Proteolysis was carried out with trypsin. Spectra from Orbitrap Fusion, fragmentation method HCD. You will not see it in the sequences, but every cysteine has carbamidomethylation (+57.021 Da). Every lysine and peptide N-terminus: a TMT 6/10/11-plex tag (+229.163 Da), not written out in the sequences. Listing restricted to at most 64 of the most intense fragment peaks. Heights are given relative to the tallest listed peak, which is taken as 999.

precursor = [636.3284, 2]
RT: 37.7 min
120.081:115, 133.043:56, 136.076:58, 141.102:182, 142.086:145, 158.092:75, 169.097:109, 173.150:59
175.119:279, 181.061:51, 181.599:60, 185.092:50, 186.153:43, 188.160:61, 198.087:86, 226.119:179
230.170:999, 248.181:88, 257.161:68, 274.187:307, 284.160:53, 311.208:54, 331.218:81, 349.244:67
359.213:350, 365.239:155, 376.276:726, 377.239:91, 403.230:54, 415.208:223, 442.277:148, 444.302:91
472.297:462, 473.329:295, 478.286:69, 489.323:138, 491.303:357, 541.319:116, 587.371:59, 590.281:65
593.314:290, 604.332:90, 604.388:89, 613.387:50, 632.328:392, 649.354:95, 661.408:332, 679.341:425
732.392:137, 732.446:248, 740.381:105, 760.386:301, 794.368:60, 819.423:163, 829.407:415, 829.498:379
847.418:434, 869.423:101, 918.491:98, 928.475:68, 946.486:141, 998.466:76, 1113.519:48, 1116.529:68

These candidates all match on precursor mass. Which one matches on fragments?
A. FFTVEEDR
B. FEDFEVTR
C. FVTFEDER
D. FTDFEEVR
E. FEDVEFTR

Answer: D, FTDFEEVR.

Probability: 99%
Interpreted peaks: intact tag 230.170, y5 679.341, y2 274.187, b3 593.314, y1 175.119, immonium F 120.081, b4 740.381, b5 869.423, b1 377.239, b6 998.466, y1-NH3 158.092, b2 478.286, y2-NH3 257.161, a1 349.244, y6 794.368, y3 403.230
Probable co-eluting peptide: ELCQSVMPAGIDK, 3+, precursor 636.01. Ions: y1 376.276, b2 472.297, y2 491.303, y3 604.388, b3 632.328, y4 661.408, y5 732.446, b4 760.386, y6 829.498, b5 847.418, b6 946.486